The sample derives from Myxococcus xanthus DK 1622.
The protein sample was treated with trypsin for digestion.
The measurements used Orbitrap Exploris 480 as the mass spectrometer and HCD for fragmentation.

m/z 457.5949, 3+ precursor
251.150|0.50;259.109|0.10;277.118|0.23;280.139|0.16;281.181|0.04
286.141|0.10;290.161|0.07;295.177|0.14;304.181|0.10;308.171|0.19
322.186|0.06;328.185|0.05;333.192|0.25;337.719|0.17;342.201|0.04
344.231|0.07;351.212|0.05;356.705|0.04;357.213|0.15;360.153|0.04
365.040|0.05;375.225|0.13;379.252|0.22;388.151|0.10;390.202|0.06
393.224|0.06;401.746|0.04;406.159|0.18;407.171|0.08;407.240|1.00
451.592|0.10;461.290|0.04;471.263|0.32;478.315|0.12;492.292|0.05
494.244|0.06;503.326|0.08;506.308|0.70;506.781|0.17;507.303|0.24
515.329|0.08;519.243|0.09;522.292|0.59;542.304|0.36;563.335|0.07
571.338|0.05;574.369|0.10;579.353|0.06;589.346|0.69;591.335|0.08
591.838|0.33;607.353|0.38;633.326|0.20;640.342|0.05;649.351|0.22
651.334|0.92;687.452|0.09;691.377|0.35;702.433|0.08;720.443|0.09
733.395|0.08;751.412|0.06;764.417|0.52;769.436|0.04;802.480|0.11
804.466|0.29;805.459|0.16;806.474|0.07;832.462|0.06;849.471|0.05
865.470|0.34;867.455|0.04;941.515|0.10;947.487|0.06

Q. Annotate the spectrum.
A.
- b2, 251.15
- EF-H2O internal, 259.11
- EF internal, 277.12
- b3-H2O, 290.16
- b6-H2O++, 295.18
- b6++, 304.18
- b3, 308.17
- y3-H2O, 357.21
- y3, 375.23
- EFE-H2O internal, 388.15
- LEF internal, 390.20
- EFE internal, 406.16
- b4, 407.24
- precursor-H2O+++, 451.59
- a5, 478.32
- b5, 506.31
- LEFE internal, 519.24
- y4, 522.29
- b6-H2O, 589.35
- b6, 607.35
- y5-H2O, 633.33
- y5, 651.33
- b7-H2O, 702.43
- b7, 720.44
- y6, 764.42
- b8, 849.47
- y7, 865.47

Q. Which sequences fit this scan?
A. HLGVVTLEFEVK (prob. 0.99)
Further peaks fit a co-eluting peptide: ADVAAHITGTVWK (3+), giving b3 286.14, y2 333.19, y6 691.38, y7 804.47, y8 941.52